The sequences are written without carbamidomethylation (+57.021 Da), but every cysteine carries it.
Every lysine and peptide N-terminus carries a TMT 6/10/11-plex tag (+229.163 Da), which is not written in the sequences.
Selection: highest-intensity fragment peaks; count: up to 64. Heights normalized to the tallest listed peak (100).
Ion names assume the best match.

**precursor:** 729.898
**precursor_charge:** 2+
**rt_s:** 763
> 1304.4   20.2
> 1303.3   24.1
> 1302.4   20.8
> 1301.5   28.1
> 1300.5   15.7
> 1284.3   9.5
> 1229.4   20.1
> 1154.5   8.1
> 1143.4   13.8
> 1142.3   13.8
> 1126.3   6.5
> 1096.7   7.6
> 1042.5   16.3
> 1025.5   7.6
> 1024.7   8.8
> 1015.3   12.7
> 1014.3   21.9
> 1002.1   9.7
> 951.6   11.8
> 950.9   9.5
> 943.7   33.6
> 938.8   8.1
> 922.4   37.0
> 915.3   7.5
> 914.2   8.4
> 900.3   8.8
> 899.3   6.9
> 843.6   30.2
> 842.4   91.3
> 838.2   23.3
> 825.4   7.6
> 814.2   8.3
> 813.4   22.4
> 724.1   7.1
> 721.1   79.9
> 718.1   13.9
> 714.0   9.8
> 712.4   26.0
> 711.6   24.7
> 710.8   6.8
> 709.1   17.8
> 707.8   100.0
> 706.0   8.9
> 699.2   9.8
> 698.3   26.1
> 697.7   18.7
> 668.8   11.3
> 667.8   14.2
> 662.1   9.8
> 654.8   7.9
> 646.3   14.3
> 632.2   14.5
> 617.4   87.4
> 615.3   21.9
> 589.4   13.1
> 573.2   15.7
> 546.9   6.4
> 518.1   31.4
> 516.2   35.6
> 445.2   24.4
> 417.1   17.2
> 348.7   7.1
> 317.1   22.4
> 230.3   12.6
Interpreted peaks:
y8: 842.4
b4: 617.4
prec-H2O²⁺: 721.1
b3: 516.2
y9: 943.7
y8 13C: 843.6
b2: 445.2
b1: 317.1
b6: 813.4
y10: 1014.3
y4: 417.1
b8: 1042.5
y6: 646.3
y10 13C: 1015.3
b6 13C: 814.2
y8-NH3: 825.4
Likeliest peptide: SQATPVTQGQGR (confidence 99%)
Elemental formula: C57[13C]4H104N19[15N]O21
Theoretical neutral mass: 1457.7789 Da
Bond coverage: 6 of 11
Taxon: Mus musculus
Measured neutral mass: 1457.781 Da
Termini: one end was not made by the enzyme
Stretches of unproven order: P5-V6, T7-Q8, G9-R12

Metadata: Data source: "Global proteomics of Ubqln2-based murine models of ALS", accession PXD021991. The study's record names Homo sapiens and Mus musculus. Sample details: material: hippocampus; tmt channels: Ubqln2 knockout and wild type littermates mixed; method: TMT10-plex SPS-MS3, Orbitrap Fusion; fraction: 9. Digestion was done with trypsin. Fragmentation: CID. Fragment masses are of low resolution, good to about 0.5 m/z.